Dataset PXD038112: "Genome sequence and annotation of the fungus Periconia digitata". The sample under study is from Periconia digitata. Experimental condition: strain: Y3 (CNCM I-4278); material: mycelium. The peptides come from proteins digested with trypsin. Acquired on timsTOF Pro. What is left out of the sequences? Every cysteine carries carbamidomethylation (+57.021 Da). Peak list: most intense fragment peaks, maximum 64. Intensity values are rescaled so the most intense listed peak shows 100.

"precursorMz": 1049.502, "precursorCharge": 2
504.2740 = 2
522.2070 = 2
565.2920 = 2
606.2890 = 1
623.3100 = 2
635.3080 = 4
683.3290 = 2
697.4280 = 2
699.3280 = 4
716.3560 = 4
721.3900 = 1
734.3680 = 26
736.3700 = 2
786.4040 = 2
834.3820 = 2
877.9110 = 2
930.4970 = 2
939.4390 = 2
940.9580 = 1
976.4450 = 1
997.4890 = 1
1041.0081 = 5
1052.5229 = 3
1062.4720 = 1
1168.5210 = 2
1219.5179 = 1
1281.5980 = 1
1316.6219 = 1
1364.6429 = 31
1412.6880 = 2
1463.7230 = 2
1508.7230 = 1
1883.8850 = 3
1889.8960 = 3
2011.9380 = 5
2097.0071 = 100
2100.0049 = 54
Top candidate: ITEQYVPVDNTCIFDGVK (high, 90%)
Modified residues: only the fixed ones; Backbone bonds with an ion: 7 of 17; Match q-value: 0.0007; Protein match: NEDD8-activating enzyme E1 regulatory subunit (PDIGIT_LOCUS5538, A0A9W4UA82); Precursor neutral mass: 2096.989 Da
Peaks accounted for:
504.2740 = 2 <n/a>
522.2070 = 2 <n/a>
565.2920 = 2 <y5+>
606.2890 = 1 <n/a>
623.3100 = 2 <n/a>
635.3080 = 4 <b5+>
683.3290 = 2 <n/a>
697.4280 = 2 <n/a>
699.3280 = 4 <n/a>
716.3560 = 4 <b6-H2O+>
721.3900 = 1 <n/a>
734.3680 = 26 <b6+>
736.3700 = 2 <n/a>
786.4040 = 2 <n/a>
834.3820 = 2 <n/a>
877.9110 = 2 <y15++>
930.4970 = 2 <b8+>
939.4390 = 2 <y8+>
940.9580 = 1 <n/a>
976.4450 = 1 <n/a>
997.4890 = 1 <n/a>
1041.0081 = 5 <p-NH3++>
1052.5229 = 3 <n/a>
1062.4720 = 1 <n/a>
1168.5210 = 2 <y10+>
1219.5179 = 1 <n/a>
1281.5980 = 1 <n/a>
1316.6219 = 1 <n/a>
1364.6429 = 31 <y12+>
1412.6880 = 2 <n/a>
1463.7230 = 2 <y13+>
1508.7230 = 1 <n/a>
1883.8850 = 3 <y16+>
1889.8960 = 3 <n/a>
2011.9380 = 5 <n/a>
2097.0071 = 100 <n/a>
2100.0049 = 54 <n/a>